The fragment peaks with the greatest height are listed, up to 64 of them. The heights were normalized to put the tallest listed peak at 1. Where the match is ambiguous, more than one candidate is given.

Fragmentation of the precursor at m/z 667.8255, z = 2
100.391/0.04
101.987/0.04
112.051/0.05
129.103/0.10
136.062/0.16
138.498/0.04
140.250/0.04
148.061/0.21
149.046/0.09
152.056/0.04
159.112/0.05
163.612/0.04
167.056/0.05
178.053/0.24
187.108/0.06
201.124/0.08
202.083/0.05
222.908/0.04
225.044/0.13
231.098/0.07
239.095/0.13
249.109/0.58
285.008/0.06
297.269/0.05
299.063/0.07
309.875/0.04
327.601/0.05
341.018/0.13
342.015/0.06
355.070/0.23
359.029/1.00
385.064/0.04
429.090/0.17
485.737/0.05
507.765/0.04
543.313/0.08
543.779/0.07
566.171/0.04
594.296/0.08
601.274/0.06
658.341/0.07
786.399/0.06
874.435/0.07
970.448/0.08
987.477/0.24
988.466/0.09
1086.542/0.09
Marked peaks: {"148.061": "y1", "159.112": "a2", "187.108": "b2", "231.098": "y2-H2O", "249.109": "y2", "543.313": "b5", "543.779": "b10^2+", "594.296": "b11^2+", "658.341": "b6", "786.399": "b7", "970.448": "b9-NH3", "987.477": "b9", "1086.542": "b10"}
Putative peptide: VSEKVDQSNVTE, 99%
PTMs: none
Calculated mass: 1333.6361 Da
Intensity explained: 32%
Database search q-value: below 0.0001
Order not shown by the fragments: V1-S2, E3-V5, S8-N9

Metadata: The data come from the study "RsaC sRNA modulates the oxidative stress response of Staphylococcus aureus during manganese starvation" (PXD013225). organism=Staphylococcus aureus. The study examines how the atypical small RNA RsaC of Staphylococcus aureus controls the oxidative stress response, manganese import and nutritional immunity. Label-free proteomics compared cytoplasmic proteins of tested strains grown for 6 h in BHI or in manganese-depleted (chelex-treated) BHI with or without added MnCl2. The sample: material: cytoplasmic proteins; method: label-free nanoLC-MS/MS. Enzyme used for proteolysis: trypsin.